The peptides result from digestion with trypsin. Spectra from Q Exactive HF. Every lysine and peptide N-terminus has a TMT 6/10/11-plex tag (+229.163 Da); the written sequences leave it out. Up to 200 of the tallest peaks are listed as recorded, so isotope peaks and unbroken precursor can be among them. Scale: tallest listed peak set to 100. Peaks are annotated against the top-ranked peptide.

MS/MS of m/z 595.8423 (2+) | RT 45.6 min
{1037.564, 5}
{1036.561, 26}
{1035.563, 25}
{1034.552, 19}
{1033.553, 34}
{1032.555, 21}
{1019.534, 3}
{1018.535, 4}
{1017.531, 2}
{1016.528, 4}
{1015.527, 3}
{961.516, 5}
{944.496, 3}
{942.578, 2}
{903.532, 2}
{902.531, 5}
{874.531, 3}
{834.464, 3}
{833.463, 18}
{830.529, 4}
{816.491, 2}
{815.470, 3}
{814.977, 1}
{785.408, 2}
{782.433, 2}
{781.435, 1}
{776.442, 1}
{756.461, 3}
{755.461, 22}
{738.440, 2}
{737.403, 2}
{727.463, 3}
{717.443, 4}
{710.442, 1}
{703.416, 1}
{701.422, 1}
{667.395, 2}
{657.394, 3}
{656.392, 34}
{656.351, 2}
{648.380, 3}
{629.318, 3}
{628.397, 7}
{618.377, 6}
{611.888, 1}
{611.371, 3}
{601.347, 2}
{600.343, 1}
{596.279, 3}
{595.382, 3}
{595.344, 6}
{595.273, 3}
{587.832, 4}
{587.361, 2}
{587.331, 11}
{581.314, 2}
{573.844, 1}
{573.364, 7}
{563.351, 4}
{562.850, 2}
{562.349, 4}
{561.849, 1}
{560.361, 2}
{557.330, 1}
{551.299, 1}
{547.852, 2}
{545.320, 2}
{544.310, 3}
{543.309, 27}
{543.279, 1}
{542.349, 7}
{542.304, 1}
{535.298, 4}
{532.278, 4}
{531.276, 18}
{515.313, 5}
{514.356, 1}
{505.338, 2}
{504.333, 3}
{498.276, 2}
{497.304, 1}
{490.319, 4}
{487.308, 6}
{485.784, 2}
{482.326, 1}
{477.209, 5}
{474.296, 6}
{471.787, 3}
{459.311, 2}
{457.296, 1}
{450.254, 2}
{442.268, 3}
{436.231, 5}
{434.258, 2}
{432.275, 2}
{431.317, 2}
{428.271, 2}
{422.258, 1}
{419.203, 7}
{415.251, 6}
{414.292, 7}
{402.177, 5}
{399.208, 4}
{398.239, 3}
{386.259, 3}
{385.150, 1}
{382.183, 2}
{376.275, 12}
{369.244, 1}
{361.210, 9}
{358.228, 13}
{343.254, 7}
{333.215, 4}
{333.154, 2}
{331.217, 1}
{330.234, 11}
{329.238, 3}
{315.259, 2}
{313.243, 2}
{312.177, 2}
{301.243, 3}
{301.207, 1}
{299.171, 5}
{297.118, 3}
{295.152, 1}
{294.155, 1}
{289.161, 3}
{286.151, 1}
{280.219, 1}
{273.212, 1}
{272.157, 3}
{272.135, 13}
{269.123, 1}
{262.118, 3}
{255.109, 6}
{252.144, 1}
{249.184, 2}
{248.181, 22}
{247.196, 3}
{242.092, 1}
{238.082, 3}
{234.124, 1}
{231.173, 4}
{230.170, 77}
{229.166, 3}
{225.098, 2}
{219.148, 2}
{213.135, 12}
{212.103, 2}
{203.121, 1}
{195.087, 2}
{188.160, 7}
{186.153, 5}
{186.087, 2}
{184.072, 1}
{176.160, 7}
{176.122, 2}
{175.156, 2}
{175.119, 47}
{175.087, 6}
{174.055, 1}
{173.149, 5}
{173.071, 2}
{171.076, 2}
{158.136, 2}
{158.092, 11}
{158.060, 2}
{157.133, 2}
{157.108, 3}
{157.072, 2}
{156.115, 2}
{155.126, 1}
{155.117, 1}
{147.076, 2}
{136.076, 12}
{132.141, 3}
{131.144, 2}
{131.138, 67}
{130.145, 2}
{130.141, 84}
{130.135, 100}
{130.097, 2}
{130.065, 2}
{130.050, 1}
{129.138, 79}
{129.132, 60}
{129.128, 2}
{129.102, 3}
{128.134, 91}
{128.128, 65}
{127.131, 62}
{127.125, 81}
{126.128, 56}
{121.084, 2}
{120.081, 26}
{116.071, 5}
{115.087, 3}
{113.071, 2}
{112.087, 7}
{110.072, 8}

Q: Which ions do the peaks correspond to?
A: 175.119 is y1 +R; 289.161 is y2 +N; 436.231 is y3 +F; 535.298 is y4 +V; 648.380 is y5 +L; 776.442 is y6 +Q; 833.463 is y7 +G; 358.228 is b1 +Q; 415.251 is b2 +G; 543.309 is b3 +Q; 656.392 is b4 +L; 755.461 is b5 +V; 902.531 is b6 +F; 157.108 is y1-H2O; 158.092 is y1-NH3; 272.135 is y2-NH3; 419.203 is y3-NH3; 738.440 is b5-NH3; 330.234 is a1; 515.313 is a3; 628.397 is a4; 727.463 is a5; 874.531 is a6; 587.331 is precursor-NH3++; 299.171 is internal GQL; 398.239 is internal GQLV; 112.087 is Imm-R-NH3; 120.081 is Imm-F; 230.170 is intact tag; 126.128 is reporter ion; 127.125 is reporter ion; 127.131 is reporter ion; 128.128 is reporter ion; 128.134 is reporter ion; 129.128 is reporter ion; 129.132 is reporter ion; 129.138 is reporter ion; 130.135 is reporter ion; 130.141 is reporter ion; 130.145 is reporter ion; 131.138 is reporter ion; 131.144 is reporter ion; 121.084 is Imm-F M+1; 132.141 is reporter ion M+1; 176.122 is y1 M+1; 231.173 is intact tag M+1; 544.310 is b3 M+1; 545.320 is b3 M+2; 587.832 is precursor-NH3++ M+1; 657.394 is b4 M+1; 756.461 is b5 M+1; 834.464 is y7 M+1; 903.532 is b6 M+1

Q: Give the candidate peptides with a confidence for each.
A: QGQLVFNR
ID confidence: 99%
Close rivals: nothing close

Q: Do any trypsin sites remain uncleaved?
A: The peptide contains none.

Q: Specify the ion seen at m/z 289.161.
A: You are looking at y2 at m/z 289.161, which corresponds to the last 2 residues (NR), charge 1+.